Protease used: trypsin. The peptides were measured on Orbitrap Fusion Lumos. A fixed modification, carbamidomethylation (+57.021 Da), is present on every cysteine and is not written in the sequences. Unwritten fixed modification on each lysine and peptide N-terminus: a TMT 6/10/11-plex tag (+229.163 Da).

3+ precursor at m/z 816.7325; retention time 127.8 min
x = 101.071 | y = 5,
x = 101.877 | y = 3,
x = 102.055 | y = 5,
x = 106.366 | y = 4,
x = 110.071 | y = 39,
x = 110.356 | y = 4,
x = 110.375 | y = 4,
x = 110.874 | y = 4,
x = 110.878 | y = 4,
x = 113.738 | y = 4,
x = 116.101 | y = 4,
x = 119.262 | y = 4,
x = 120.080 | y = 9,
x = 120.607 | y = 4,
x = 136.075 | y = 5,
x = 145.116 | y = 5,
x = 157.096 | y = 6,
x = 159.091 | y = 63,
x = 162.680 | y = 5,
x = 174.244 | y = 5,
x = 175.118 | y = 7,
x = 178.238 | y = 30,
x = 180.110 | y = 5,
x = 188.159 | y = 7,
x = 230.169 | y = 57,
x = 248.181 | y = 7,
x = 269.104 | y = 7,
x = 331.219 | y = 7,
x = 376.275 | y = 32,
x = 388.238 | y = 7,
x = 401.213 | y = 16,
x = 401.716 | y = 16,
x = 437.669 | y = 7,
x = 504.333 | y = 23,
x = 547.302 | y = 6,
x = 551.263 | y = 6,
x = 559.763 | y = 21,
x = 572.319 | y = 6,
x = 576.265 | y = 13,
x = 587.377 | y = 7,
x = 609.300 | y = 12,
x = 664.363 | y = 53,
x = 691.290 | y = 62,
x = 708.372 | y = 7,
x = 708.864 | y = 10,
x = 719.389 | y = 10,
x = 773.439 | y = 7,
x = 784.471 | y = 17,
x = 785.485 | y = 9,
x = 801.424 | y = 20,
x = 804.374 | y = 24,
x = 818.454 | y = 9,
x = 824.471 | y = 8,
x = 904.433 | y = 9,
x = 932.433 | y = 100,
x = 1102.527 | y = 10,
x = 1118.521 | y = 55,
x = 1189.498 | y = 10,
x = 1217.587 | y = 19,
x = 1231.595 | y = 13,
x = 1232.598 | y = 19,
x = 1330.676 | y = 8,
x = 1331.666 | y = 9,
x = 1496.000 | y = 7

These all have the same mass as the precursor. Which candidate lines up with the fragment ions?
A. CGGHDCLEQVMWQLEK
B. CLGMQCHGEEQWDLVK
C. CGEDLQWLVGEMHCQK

The answer is CGEDLQWLVGEMHCQK, option C.

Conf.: 99%
Peak assignments:
- 932.433: b6
- 159.091: immonium W
- 691.290: b4
- 230.169: cleaved tag
- 1118.521: b7
- 664.363: y3
- 110.071: immonium H
- 376.275: y1
- 804.374: b5
- 504.333: y2
- 559.763: y7 2+
- 801.424: y4
- 1217.587: y8
- 1232.598: b8 M+1
- 401.716: y4 2+ M+1
- 401.213: y4 2+
- 576.265: b3
- 1231.595: b8
- 609.300: y8 2+
- 904.433: a6
- 1330.676: b9
- 269.104: int. MH
- 157.096: int. VG
- 101.071: immonium Q
- 102.055: immonium E